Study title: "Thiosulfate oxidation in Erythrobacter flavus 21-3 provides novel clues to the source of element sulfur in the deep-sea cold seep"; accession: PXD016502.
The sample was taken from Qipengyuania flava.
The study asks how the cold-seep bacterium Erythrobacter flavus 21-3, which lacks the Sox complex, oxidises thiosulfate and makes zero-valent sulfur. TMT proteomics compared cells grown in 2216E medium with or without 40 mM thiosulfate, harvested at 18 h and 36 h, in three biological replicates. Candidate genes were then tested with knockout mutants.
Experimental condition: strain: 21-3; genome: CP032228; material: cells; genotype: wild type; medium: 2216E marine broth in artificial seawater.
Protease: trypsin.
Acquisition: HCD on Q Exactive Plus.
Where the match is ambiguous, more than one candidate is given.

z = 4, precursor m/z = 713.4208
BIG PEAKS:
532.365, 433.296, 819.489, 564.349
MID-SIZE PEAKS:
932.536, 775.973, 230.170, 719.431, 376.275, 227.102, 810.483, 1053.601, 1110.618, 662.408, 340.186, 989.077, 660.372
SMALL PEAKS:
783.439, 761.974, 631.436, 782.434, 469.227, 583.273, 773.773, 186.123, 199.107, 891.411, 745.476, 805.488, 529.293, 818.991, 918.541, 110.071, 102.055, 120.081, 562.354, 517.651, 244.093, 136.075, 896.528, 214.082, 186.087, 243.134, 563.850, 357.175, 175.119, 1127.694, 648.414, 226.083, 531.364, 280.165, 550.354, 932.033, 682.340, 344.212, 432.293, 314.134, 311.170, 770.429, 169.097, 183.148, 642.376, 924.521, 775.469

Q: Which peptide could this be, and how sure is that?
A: [TMT6plex]-NNALQK[TMT6plex]PVNLSPELENVVGK[TMT6plex]
Match confidence: secure
Alternatives: none close

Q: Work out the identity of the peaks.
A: {"102.055": "immonium E", "186.087": "internal NA", "199.107": "internal PE-CO", "226.083": "internal EN-H2O", "227.102": "internal PE", "230.170": "tag ion", "243.134": "internal EL", "244.093": "internal EN", "311.170": "internal PVN", "314.134": "internal SPE", "340.186": "internal PEL", "344.212": "b1+", "357.175": "internal LEN", "376.275": "y1+", "433.296": "y2+", "469.227": "internal PELE", "529.293": "b3+", "532.365": "y3+", "564.349": "b6++", "583.273": "internal PELEN", "631.436": "y4+", "642.376": "b4+", "662.408": "b8++", "682.340": "internal PELENV", "719.431": "b9++", "745.476": "y5+", "770.429": "b5+", "775.973": "b10++", "810.483": "b11-H2O++", "819.489": "b11++", "932.536": "b13++", "989.077": "b14++", "1053.601": "b15++", "1110.618": "b16++", "1127.694": "b6+"}